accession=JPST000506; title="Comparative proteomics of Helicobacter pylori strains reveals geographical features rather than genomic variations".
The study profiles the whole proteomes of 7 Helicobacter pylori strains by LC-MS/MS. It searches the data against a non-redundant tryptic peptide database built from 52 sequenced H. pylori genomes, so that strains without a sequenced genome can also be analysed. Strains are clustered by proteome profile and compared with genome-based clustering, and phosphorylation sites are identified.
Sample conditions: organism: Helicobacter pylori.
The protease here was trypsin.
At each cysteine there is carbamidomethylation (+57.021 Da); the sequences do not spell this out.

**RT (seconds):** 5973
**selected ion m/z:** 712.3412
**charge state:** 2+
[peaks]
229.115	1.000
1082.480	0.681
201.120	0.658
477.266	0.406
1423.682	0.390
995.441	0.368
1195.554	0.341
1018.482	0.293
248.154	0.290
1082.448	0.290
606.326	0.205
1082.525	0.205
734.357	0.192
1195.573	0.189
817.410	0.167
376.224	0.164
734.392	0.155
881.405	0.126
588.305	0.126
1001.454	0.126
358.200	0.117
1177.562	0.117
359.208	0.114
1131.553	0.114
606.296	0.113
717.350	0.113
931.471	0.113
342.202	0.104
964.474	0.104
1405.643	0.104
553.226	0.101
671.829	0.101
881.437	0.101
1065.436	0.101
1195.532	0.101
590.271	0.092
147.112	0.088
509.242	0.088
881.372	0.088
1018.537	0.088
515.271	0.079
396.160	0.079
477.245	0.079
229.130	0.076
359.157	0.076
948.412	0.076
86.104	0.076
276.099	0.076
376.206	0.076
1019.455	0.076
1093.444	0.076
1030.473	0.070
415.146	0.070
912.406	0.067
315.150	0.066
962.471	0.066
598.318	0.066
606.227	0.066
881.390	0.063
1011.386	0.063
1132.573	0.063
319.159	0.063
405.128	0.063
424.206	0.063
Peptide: VELSNM[Oxidation]QETQTK
Probability: 90%
PTMs: oxidation on M6 | Molecular formula: C57H98N16O24S | Explained intensity: 51% | Cleavages seen: 8 of 11 | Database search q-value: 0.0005 | Precursor neutral mass: 1422.668 Da | Order not fixed by the main ion series: V1-E2, Q7-E8, Q10-T11
Peak annotations: 147.112 y1 | 201.120 a2 | 229.115 b2 | 276.099 internal-M[Oxidation]Q | 342.202 b3 | 359.157 internal-QET | 376.224 y3 | 477.266 y4 | 588.305 y5-H2O | 717.350 y6-NH3 | 734.357 y6 | 881.405 y7 | 995.441 y8 | 1018.482 y9-CH4SO | 1065.436 y9-NH3 | 1082.480 y9 | 1131.553 y10-CH4SO | 1177.562 y10-H2O | 1195.554 y10